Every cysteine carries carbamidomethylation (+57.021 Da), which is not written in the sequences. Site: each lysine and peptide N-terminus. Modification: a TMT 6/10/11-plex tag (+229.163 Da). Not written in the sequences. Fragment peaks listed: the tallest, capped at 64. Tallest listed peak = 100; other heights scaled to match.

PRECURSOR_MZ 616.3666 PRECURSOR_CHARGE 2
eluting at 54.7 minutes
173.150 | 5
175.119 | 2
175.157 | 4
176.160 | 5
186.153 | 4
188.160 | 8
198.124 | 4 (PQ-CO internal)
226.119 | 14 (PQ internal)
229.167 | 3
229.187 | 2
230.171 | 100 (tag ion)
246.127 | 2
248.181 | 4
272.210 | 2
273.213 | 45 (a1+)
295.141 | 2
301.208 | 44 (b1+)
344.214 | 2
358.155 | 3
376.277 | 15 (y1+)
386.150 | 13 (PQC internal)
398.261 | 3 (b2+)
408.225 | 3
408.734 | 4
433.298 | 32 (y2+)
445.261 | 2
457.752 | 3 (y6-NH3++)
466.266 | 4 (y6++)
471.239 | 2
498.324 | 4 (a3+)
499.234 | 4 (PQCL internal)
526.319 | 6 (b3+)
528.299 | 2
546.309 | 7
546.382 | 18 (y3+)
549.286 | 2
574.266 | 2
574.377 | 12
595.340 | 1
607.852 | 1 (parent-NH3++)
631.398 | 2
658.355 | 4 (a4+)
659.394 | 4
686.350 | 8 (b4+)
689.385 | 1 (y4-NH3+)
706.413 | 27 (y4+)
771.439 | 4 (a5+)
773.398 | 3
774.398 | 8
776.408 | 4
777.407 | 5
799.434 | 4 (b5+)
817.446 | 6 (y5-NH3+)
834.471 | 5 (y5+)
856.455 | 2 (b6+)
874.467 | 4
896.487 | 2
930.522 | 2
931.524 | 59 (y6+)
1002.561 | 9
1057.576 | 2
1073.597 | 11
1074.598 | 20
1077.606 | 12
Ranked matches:
1. APQCLGK [almost certain]
Modified residues: only the fixed ones; Elemental formula: C48[13C]8H96N12[15N]2O14S; Calculated monoisotopic mass: 1230.7160 Da; Matched intensity: 72%; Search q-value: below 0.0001; Protein's organism: Mus musculus; Measured neutral mass: 1230.719 Da; Order not shown by the fragments: none

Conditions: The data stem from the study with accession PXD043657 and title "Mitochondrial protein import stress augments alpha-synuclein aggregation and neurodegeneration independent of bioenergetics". Sample organism: Mus musculus. Peptides were generated by digestion with trypsin. Mass spectrometer: Orbitrap Fusion Lumos.